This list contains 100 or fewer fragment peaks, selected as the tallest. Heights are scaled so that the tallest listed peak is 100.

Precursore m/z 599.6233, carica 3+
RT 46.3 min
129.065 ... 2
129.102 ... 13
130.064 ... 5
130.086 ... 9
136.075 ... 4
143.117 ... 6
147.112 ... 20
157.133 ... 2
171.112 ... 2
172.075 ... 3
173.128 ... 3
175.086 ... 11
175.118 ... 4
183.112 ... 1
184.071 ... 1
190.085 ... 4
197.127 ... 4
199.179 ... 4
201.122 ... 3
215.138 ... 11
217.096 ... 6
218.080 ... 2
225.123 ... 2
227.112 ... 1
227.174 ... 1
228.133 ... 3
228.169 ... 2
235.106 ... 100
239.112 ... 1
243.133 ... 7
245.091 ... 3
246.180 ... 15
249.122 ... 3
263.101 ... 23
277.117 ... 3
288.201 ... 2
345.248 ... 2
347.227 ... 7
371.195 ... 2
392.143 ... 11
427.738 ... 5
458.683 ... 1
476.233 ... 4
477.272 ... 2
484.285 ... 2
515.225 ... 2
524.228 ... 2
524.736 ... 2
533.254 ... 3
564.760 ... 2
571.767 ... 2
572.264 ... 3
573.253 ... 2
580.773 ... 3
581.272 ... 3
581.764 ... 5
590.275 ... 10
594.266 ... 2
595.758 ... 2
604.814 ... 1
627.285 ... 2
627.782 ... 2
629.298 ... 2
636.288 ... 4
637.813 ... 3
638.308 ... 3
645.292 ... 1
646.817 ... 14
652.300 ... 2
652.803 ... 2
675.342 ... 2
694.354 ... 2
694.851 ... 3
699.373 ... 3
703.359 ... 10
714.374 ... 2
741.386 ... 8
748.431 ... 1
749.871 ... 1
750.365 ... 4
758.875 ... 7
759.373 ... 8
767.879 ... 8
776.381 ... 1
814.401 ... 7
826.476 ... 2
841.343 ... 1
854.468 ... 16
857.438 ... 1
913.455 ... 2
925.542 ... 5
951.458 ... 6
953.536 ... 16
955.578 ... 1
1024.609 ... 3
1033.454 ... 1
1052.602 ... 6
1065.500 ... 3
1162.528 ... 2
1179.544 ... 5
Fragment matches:
- 129.10: y(1)-H2O
- 130.09: y(1)-NH3
- 147.11: y(1)
- 173.13: int(TV-CO)
- 183.11: int(TV-H2O)
- 199.18: int(II-CO)
- 201.12: int(TV)
- 215.14: int(EI-CO)
- 225.12: int(EI-H2O)
- 227.17: int(II)
- 228.13: int(IN)
- 228.17: y(2)-H2O
- 235.11: a(2)
- 239.11: int(TH)
- 243.13: int(EI)
- 245.09: b(2)-H2O
- 246.18: y(2)
- 249.12: int(FE-CO)
- 263.10: b(2)
- 277.12: int(FE)
- 347.23: y(3)
- 392.14: b(3)
- 476.23: y(8)^2
- 484.29: y(4)
- 524.74: y(9)-NH3^2
- 533.25: y(9)^2
- 581.27: y(10)-H2O^2
- 581.76: y(10)-NH3^2
- 590.28: y(10)^2
- 637.81: y(11)-H2O^2
- 638.31: y(11)-NH3^2
- 646.82: y(11)^2
- 694.35: y(12)-H2O^2
- 694.85: y(12)-NH3^2
- 699.37: y(6)
- 703.36: y(12)^2
- 758.88: y(13)-H2O^2
- 759.37: y(13)-NH3^2
- 767.88: y(13)^2
- 814.40: y(7)
- 951.46: y(8)
- 1065.50: y(9)
- 1179.54: y(10)
Sequence: DFEIINNHDNTHTVK, probability 99%
PTMs: none
Calculated mass: 1795.8489 Da
Mass error: -0.5 ppm
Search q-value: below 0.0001
Protein match: Filamin A (flna, A0A671TIY6)
Organism: Sparus aurata
Likely also present: SRLESPALVVK (2+), giving y(3) 345.25, b(7) 741.39, b(8) 854.47, b(9) 953.54, y(9) 955.58, b(10) 1052.60

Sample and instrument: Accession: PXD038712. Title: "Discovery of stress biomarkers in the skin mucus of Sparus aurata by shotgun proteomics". Sampled organism(s): Sparus aurata. Digestion of the proteins employed trypsin. Mass spectrometer used: Q Exactive.